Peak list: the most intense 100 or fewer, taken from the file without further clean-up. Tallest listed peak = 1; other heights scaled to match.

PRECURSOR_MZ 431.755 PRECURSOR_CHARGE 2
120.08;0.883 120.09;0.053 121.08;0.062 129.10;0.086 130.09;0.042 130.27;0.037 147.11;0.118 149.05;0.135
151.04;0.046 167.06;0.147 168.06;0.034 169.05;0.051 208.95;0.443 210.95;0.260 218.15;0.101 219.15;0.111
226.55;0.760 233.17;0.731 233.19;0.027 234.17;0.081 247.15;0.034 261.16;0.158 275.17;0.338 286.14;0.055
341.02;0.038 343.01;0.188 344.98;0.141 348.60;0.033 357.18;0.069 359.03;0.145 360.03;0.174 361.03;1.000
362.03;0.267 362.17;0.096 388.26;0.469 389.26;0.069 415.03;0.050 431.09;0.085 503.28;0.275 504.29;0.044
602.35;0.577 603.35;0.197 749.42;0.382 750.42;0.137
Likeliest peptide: LFVDIGAK
Probability: 99%
Modifications: none | Calculated mass: 861.4960 Da | Matched intensity: 55% | Cleavages seen: 7 of 7 | Neutral mass: 861.495 Da
Assigned peaks: 120.08 Imm-F, 121.08 Imm-F M+1, 129.10 y1-H2O, 130.09 y1-NH3, 147.11 y1, 218.15 y2, 219.15 int. FV-CO, 233.17 a2, 234.17 a2 M+1, 247.15 int. FV, 261.16 b2, 275.17 y3, 286.14 int. DIG, 357.18 int. DIGA, 362.17 int. FVD, 388.26 y4, 389.26 y4 M+1, 503.28 y5, 504.29 y5 M+1, 602.35 y6, 603.35 y6 M+1, 749.42 y7, 750.42 y7 M+1

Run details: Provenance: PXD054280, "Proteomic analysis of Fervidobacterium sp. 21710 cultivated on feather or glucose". Experimental condition: organism: Fervidobacterium sp; strain: DSM 21710; genome: CP126500. Digestion enzyme: trypsin. Mass spectrometer used: Orbitrap Exploris 480.